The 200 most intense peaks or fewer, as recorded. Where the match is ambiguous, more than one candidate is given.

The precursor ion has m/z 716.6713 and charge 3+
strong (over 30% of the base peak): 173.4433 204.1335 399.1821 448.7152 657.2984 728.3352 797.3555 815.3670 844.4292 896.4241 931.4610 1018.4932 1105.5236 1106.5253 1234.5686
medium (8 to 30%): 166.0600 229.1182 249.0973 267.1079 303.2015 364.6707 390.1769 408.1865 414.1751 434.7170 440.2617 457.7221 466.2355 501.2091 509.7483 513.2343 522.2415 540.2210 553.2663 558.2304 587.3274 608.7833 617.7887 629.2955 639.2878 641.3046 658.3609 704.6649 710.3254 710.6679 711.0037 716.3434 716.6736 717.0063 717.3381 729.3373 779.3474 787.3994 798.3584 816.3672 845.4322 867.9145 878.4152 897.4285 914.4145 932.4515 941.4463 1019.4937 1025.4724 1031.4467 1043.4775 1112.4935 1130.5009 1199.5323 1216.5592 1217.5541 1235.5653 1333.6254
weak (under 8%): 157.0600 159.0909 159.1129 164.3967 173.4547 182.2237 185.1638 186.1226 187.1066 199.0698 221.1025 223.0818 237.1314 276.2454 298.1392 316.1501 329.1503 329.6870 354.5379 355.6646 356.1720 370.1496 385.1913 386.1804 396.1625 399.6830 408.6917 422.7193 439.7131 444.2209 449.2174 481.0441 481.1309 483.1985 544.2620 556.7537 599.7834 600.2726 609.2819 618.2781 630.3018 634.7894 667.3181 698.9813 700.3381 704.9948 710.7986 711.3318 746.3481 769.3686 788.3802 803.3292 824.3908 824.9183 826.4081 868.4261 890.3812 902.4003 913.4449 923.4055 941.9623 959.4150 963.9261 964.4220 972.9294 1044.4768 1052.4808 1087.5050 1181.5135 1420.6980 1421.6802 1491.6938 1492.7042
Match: HT(fo)FSGVASVESSSGEAFHVGK
Certainty: tentative, 50%
Other candidates: (fo)-HTFSGVASVESSSGEAFHVGK - doubtful, 30%
What each peak is, assuming the first: y2-18 = 186.1226, y2-17 = 187.1066, y2 = 204.1335, int. VE = 229.1182, b2-18 = 249.0973, b2 = 267.1079, int. SVE-18 = 298.1392, y3 = 303.2015, int. SVE = 316.1501, b6^2 = 329.1503, y6^2 = 329.6870, b7-18^2 = 355.6646, int. AFH = 356.1720, b7^2 = 364.6707, a3 = 386.1804, b3-18 = 396.1625, b8-18^2 = 399.1821, b8-18^2 M+1 = 399.6830, b8^2 = 408.1865, b8^2 M+1 = 408.6917, b3 = 414.1751, y8^2 = 422.7193, y4 = 440.2617, b9-18^2 = 448.7152, b9-18^2 M+1 = 449.2174, b9^2 = 457.7221, y9^2 = 466.2355, b4-18 = 483.1985, b4 = 501.2091, y10^2 = 509.7483, b10-18^2 = 513.2343, b10^2 = 522.2415, b5-18 = 540.2210, y11-18^2 = 544.2620, y11^2 = 553.2663, b11-18^2 = 556.7537, b5 = 558.2304, y5 = 587.3274, b12-18^2 = 600.2726, y12-18^2 = 608.7833, y12-18^2 M+1 = 609.2819, y12^2 = 617.7887, b6-18 = 639.2878, b6 = 657.2984, y6 = 658.3609, y13^2 = 667.3181, a7 = 700.3381, b7-18 = 710.3254, parent-18^3 = 710.6679, parent-18^3 M+1 = 711.0037, parent-18^3 M+2 = 711.3318, parent^3 = 716.6736, parent^3 M+1 = 717.0063, parent^3 M+2 = 717.3381, b7 = 728.3352, b7 M+1 = 729.3373, y15^2 = 746.3481, y7 = 787.3994, b8-18 = 797.3555, b8-18 M+1 = 798.3584, b8 = 815.3670, b8 M+1 = 816.3672, y17^2 = 824.3908, y8-18 = 826.4081, y8 = 844.4292, y8 M+1 = 845.4322, y18^2 = 867.9145, b9-18 = 896.4241, b9-18 M+1 = 897.4285, y9-18 = 913.4449, b18^2 = 923.4055, y9 = 931.4610, y19-18^2 = 932.4515, y19^2 = 941.4463, b19-18^2 = 963.9261, b19-18^2 M+1 = 964.4220, b19^2 = 972.9294, y10 = 1018.4932, y10 M+1 = 1019.4937, b10-18 = 1025.4724, b10 = 1043.4775, b10 M+1 = 1044.4768, y11-18 = 1087.5050, y11 = 1105.5236, y11 M+1 = 1106.5253, b11-18 = 1112.4935, b11 = 1130.5009, b12-18 = 1199.5323, y12-18 = 1216.5592, y12-18 M+1 = 1217.5541, y12 = 1234.5686, y12 M+1 = 1235.5653, y13 = 1333.6254, y15 = 1491.6938, y15 M+1 = 1492.7042

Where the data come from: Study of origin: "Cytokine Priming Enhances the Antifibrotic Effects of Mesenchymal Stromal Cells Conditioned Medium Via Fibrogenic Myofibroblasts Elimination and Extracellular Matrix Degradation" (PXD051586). The sample comes from Homo sapiens. Sample conditions: strain: adipose-derived mesenchymal stromal cells; material: conditioned medium; treatment: none (resting); extract: proteins retained on 3 kDa filter. Protease for the digest: trypsin. The instrument used was Orbitrap Fusion.